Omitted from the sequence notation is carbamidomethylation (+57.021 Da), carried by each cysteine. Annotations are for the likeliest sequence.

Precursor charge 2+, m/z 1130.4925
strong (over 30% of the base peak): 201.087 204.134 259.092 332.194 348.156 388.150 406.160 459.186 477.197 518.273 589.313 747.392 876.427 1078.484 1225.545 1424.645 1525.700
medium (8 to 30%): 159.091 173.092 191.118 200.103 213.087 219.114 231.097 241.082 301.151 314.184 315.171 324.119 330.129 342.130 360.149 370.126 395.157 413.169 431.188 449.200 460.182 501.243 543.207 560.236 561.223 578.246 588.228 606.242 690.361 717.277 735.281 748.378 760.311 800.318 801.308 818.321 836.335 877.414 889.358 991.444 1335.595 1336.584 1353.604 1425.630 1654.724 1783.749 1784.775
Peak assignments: y(2)+ 204.134, y(3)+ 332.194, y(4)+ 518.273, y(5)+ 589.313, y(6)+ 690.361, y(7)+ 747.392, y(8)+ 876.427, y(9)+ 991.444, y(10)+ 1078.484, y(11)+ 1225.545, y(12)+ 1353.604, y(13)+ 1424.645, y(14)+ 1525.700, y(15)+ 1654.724, y(16)+ 1783.749, b(2)+ 259.092, b(3)+ 406.160, b(4)+ 477.197, b(5)+ 606.242, b(6)+ 735.281, b(7)+ 836.335, y(3)-H2O+ 314.184, y(3)-NH3+ 315.171, y(4)-NH3+ 501.243, y(12)-H2O+ 1335.595, y(12)-NH3+ 1336.584, b(2)-H2O+ 241.082, b(3)-H2O+ 388.150, b(4)-H2O+ 459.186, b(5)-H2O+ 588.228, b(6)-H2O+ 717.277, b(7)-H2O+ 818.321, b(8)-H2O+ 889.358, a(2)+ 231.097, a(4)+ 449.200, a(5)+ 578.246, TA internal 173.092, FA-CO internal 191.118, AQ internal 200.103, AE internal 201.087, FA internal 219.114, TAQ internal 301.151, AEE internal 330.129, EFA internal 348.156, imm(W) 159.091
Best candidate: EEFAEETAQFSDEGTAWQGK
Confidence: 99%
Mods: none | Monoisotopic mass: 2258.9604 Da | Bonds covered: 17 of 19 | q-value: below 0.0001 | Protein match: Pep_M12B_propep domain-containing protein (cpg-20, Q9TYY6) | Protein positions: 74-93 | Species: Caenorhabditis elegans | Neutral mass: 2258.970 Da | Order not shown by the fragments: G19-K20

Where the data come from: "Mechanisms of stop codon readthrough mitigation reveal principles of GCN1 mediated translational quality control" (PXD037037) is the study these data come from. Species listed for the study: Caenorhabditis elegans and Homo sapiens. Digestion of the proteins employed trypsin. The mass spectrometer used was Q Exactive HF, with HCD as the fragmentation method.